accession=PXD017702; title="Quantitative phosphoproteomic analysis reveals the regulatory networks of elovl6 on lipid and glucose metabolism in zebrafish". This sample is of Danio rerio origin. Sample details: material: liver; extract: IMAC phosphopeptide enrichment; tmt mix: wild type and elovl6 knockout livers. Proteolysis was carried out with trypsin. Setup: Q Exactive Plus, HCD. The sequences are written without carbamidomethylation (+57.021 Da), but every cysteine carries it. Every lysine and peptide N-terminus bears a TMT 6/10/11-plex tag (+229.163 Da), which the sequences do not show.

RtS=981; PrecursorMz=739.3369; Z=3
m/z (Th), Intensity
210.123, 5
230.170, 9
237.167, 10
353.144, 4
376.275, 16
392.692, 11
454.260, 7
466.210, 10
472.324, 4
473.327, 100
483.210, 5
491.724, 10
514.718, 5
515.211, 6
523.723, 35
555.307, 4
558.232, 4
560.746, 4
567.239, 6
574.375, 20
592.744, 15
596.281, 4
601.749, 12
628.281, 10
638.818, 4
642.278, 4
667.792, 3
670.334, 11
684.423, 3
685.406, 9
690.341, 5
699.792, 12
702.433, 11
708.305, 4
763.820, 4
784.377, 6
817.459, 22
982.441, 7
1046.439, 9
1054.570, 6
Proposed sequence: SHTDNM[+15.9949]DSS[+79.9663]VDQTPK
Probability correct: 55%
Close rivals: SHTDNM[+15.9949]DS[+79.9663]SVDQTPK (prob. 45%)
Protein match: Protein NDRG1a isoform X1 (ndrg1a, A0AC58HZ95)
Residues: 372-386
Precursor neutral mass: 2214.989 Da
What each peak is for the leading candidate: intact tag = 230.17, y2 2+ = 237.17, y1 = 376.28, b5 2+ = 392.69, b2 = 454.26, b6 2+ = 466.21, y2 = 473.33, b7-H2O 2+ = 514.72, b7-NH3 2+ = 515.21, b7 2+ = 523.72, b3 = 555.31, b8-H2O 2+ = 558.23, b8 2+ = 567.24, y3 = 574.38, b9-H3PO4 2+ = 601.75, b4 = 670.33, y4-H2O = 684.42, y4-NH3 = 685.41, y4 = 702.43, y10-NH3 2+ = 708.31, b5 = 784.38, y5 = 817.46, b7-CH4SO = 982.44, b7 = 1046.44